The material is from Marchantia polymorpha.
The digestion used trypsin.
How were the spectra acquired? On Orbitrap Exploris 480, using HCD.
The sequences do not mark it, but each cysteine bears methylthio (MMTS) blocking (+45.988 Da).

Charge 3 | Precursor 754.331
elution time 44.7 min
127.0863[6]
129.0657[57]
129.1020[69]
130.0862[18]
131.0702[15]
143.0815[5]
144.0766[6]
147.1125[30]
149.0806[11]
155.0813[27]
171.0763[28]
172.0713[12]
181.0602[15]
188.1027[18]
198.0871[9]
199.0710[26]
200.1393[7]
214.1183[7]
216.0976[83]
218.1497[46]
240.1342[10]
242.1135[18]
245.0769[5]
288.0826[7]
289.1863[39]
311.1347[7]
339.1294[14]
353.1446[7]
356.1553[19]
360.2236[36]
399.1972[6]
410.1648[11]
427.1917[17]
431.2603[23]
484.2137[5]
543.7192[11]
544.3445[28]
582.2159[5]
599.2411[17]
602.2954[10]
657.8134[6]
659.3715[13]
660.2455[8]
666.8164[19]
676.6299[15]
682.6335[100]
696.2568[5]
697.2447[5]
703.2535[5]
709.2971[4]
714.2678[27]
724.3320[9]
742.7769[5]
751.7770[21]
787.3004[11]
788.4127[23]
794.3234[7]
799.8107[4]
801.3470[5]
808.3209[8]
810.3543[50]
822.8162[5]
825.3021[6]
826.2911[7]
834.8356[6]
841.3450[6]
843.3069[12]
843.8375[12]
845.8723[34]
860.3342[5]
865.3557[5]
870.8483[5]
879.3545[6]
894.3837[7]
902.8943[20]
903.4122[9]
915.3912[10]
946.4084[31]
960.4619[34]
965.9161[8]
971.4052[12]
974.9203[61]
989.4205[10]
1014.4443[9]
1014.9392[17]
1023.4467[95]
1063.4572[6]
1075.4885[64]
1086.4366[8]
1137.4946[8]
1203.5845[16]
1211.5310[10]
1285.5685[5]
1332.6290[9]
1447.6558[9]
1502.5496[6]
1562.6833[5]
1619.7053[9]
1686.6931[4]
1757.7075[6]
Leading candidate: TNPGSNAGDDEKDGDEDLAAAAK
Chance of being right: 99%
Modified residues: none | Monoisotopic mass: 2259.9727 Da | Intensity explained: 73% | Backbone bonds with an ion: 20 of 22 | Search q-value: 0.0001 | Species: Marchantia polymorpha | Observed mass: 2259.971 Da | Order not fixed by the main ion series: T1-N2, G14-D15
Assigned peaks: 127.0863 -> PG-CO internal | 129.0657 -> AG internal | 129.1020 -> y1-H2O | 130.0862 -> y1-NH3 | 143.0815 -> AA internal | 147.1125 -> y1 | 155.0813 -> PG internal | 188.1027 -> a2 | 198.0871 -> b2-H2O | 199.0710 -> b2-NH3 | 200.1393 -> y2-H2O | 214.1183 -> AAA internal | 216.0976 -> b2 | 218.1497 -> y2 | 242.1135 -> PGS internal | 245.0769 -> DE internal | 288.0826 -> GDD internal | 289.1863 -> y3 | 353.1446 -> b4-NH3 | 356.1553 -> NPGS internal | 360.2236 -> y4 | 427.1917 -> PGSNA internal | 431.2603 -> y5 | 484.2137 -> PGSNAG internal | 544.3445 -> y6 | 602.2954 -> y12++ | 657.8134 -> y13-H2O++ | 659.3715 -> y7 | 666.8164 -> y13++ | 682.6335 -> y21+++ | 724.3320 -> y14++ | 788.4127 -> y8 | 801.3470 -> y16-H2O++ | 810.3543 -> y16++ | 845.8723 -> y17++ | 894.3837 -> y18-NH3++ | 902.8943 -> y18++ | 946.4084 -> y19++ | 960.4619 -> y10 | 965.9161 -> y20-H2O++ | 974.9203 -> y20++ | 1014.4443 -> y21-H2O++ | 1014.9392 -> y21-NH3++ | 1023.4467 -> y21++ | 1075.4885 -> y11 | 1203.5845 -> y12 | 1332.6290 -> y13 | 1447.6558 -> y14 | 1562.6833 -> y15 | 1619.7053 -> y16